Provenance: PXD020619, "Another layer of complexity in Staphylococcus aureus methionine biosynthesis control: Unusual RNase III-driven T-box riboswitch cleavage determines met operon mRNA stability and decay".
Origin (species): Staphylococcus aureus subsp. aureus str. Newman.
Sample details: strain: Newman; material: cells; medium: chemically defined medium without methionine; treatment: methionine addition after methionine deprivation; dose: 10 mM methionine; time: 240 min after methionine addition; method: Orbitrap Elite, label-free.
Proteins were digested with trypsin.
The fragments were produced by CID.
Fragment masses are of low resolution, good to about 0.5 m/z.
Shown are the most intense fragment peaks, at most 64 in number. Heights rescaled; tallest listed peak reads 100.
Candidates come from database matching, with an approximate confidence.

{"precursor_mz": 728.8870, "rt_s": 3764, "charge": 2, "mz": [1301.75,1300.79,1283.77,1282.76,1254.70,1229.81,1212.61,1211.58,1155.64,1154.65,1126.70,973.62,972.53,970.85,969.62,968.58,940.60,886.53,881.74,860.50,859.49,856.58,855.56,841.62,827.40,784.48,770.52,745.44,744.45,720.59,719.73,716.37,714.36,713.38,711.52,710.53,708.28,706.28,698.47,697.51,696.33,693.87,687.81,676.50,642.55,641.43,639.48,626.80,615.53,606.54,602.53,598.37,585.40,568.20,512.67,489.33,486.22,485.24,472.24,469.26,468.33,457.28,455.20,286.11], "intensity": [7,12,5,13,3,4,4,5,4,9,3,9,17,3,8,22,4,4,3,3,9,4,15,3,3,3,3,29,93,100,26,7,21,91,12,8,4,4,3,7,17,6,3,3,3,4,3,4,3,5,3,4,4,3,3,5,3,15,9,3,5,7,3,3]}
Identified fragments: 489.33 -> y4, 602.53 -> y5 +L, 744.45 -> y7 +AA, 859.49 -> y8 +D, 972.53 -> y9 +I, 1229.81 -> y11 +QE, 615.53 -> y11++, 1300.79 -> y12 +A, 485.24 -> b4, 598.37 -> b5 +I, 713.38 -> b6 +D, 784.48 -> b7 +A, 855.56 -> b8 +A, 968.58 -> b9 +L, 1154.65 -> b10 +W, 1282.76 -> b12 +GA, 286.11 -> y3-NH3, 472.24 -> y4-NH3, 585.40 -> y5-NH3, 468.33 -> b4-NH3, 696.33 -> b6-NH3, 457.28 -> a4, 940.60 -> a9, 1254.70 -> a12, 719.73 -> precursor-H2O++, 486.22 -> b4 isotope, 697.51 -> b6-NH3 isotope, 714.36 -> b6 isotope, 745.44 -> y7 isotope, 856.58 -> b8 isotope, 860.50 -> y8 isotope, 969.62 -> b9 isotope, 973.62 -> y9 isotope, 1155.64 -> b10 isotope, 1301.75 -> y12 isotope
Sequences that fit:
1. RAQEIDAALWGAR, probability 0.99
Modifications: none
Precursor mass error: +0.8 ppm
Matched intensity: 69%
Protein match: Nicotinate phosphoribosyltransferase (nadC, A0A0H3K9A0)
Neutral mass: 1455.759 Da